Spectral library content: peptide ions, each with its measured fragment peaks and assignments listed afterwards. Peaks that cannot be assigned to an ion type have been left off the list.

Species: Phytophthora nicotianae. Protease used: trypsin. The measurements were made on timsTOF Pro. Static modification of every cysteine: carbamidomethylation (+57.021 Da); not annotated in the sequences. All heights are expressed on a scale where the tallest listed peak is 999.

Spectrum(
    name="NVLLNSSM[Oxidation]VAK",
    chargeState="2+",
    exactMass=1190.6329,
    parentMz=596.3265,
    mz_values=np.array([978.536, 865.449, 752.363, 914.536, 638.321, 801.449, 848.428, 327.204, 440.282, 875.435, 620.300, 735.339, 551.288, 1045.533, 554.329, 489.763, 227.176]),
    intensity_values=np.array([999, 850, 700, 219, 203, 125, 59, 55, 54, 42, 37, 36, 36, 27, 21, 20, 20]),
    ann=["y9", "y8", "y7", "y9-CH4SO", "y6", "y8-CH4SO", "y8-NH3", "b3", "b4", "b8", "y6-H2O", "y7-NH3", "y5", "b10", "b5", "y9 2+", "int(LL)"]
)
Certainty: firm

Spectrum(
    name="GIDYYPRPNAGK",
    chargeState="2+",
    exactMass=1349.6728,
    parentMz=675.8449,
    mz_values=np.array([1350.685, 739.424, 1180.584, 902.487, 1065.556, 612.269, 449.205, 865.428, 584.272, 642.368, 1204.586, 722.392, 286.145]),
    intensity_values=np.array([999, 209, 153, 87, 80, 30, 22, 18, 18, 17, 13, 13, 11]),
    ann=["precursor", "y7", "y10", "y8", "y9", "b5", "b4", "b7", "a5", "y6", "b11", "y7-NH3", "b3"]
)
Certainty: firm

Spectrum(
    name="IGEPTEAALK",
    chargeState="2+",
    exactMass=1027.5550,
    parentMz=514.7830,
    mz_values=np.array([729.415, 915.478, 1028.566, 858.459, 632.362, 531.316, 769.375, 365.211, 840.446, 583.307, 898.461, 429.735, 272.161, 711.405, 897.468]),
    intensity_values=np.array([999, 684, 190, 109, 103, 69, 61, 61, 39, 38, 24, 18, 18, 12, 11]),
    ann=["y7", "y9", "precursor", "y8", "y6", "y5", "b8", "y7 2+", "y8-H2O", "int(PTEAAL)", "y9-NH3", "y8 2+", "a3", "y7-H2O", "y9-H2O"]
)
Certainty: firm

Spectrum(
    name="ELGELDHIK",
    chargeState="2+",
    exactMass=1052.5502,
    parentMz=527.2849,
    mz_values=np.array([811.433, 625.371, 512.285, 924.523, 793.420, 754.415, 397.256, 406.223, 776.367, 366.182, 495.225, 889.438, 607.361, 379.248, 215.138]),
    intensity_values=np.array([999, 275, 151, 150, 121, 120, 78, 72, 56, 32, 19, 19, 14, 12, 11]),
    ann=["y7", "y5", "y4", "y8", "y7-H2O", "y6", "y3", "y7 2+", "b7-H2O", "int(LDH)", "int(ELDH)", "b8-H2O", "y5-H2O", "y3-H2O", "a2"]
)
Certainty: firm